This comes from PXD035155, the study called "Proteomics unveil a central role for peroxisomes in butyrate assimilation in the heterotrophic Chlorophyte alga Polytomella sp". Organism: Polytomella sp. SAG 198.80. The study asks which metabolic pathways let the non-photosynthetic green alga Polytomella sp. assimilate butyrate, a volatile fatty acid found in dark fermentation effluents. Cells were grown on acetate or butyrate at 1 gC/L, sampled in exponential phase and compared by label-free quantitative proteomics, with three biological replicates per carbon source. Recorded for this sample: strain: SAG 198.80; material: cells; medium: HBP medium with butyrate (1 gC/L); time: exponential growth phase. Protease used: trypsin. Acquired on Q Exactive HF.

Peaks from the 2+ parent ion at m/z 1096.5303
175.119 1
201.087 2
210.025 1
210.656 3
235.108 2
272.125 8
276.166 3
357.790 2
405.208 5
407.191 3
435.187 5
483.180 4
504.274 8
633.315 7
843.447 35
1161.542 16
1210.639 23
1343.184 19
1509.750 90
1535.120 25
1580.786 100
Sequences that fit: {"AEAYIAGQNLGNM[+15.9949]PIEVETR": "99%"}
Chemical formula: C93H150N26O33S
Calculated mass: 2191.0579 Da
Mass error: -5.4 ppm
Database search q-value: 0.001
Source protein: Nicotinate-nucleotide pyrophosphorylase [carboxylating] (PPAR00522_LOCUS2048, A0A7S0USH4)
Location: 196-215
Observed mass: 2191.046 Da
Order not shown by the fragments: A1-E2, I5-L10, G11-M13, P14-I15
Ion assignments:
y1: 175.119
b2: 201.087
b3: 272.125
y2: 276.166
y3: 405.208
a4: 407.191
b4: 435.187
y4: 504.274
y5: 633.315
y7: 843.447
y10: 1161.542
y11-CH4SO: 1210.639